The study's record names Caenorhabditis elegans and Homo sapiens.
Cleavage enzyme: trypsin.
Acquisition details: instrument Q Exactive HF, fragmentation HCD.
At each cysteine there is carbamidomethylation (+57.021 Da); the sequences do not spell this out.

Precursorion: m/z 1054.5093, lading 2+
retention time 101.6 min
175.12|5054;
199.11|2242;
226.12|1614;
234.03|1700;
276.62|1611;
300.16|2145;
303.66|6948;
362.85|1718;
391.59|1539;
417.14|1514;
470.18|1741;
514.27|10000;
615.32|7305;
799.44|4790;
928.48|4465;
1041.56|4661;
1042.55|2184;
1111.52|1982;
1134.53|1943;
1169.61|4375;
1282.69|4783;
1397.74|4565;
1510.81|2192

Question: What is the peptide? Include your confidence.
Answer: GM[Oxidation]EYTLDLQLEALTPQGGR 90%

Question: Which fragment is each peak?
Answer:
175.12 y1
199.11 TP internal
226.12 PQ internal
514.27 y5
615.32 y6
799.44 y8
928.48 y9
1041.56 y10
1169.61 y11
1282.69 y12
1397.74 y13
1510.81 y14

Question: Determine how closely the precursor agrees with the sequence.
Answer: theoretical_mz=1054.5201; error=-10.2 ppm.

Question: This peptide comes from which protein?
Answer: Chondroitin sulfate synthase 2 (CHPF, Q8IZ52, Homo sapiens), residues 460 to 478.